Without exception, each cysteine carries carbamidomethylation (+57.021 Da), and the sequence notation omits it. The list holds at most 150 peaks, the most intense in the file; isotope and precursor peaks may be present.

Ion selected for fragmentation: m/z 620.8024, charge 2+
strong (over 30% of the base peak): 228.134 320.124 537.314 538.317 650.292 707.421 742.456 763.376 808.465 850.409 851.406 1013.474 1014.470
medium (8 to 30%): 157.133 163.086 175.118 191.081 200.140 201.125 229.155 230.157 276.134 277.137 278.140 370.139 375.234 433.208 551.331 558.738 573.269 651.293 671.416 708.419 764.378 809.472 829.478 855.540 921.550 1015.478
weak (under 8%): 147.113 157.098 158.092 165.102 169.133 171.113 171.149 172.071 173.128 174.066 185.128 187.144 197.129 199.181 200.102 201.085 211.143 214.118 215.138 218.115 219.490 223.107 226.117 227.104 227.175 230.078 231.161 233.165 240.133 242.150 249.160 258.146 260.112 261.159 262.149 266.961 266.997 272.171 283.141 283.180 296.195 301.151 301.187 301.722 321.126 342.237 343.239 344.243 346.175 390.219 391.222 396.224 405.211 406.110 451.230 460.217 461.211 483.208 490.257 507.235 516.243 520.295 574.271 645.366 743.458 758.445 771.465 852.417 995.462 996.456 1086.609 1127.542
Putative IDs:
#1 [Carbamyl]-AIYSLCDLSR	99%
Mods: carbamylation on the N-terminus
Chemical formula: C52H85N15O18S
Calculated monoisotopic mass: 1239.5918 Da
Error: -1.2 ppm
Measured neutral mass: 1239.590 Da
Residues whose order the peaks leave open: A1-I2
Fragment ions: y1-NH3 = 158.092, y1 = 175.118, a2 = 200.140, b2 = 228.134, y2 = 262.149, y3 = 375.234, b4-H2O = 460.217, y4 = 490.257, y8++ = 507.235, y5 = 650.292, y5 M+1 = 651.293, y6 = 763.376, y6 M+1 = 764.378, y7 = 850.409, y7 M+1 = 851.406, y8-H2O = 995.462, y8 = 1013.474, y8 M+1 = 1014.470, y8 M+2 = 1015.478

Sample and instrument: Biological source: Homo sapiens. Recorded for this sample: strain: NB4; material: cells; medium: RPMI-1640; method: label-free nanoLC-MS/MS, Q Exactive, Top10 HCD. Protease used: trypsin. Tandem mass spectra were obtained by HCD.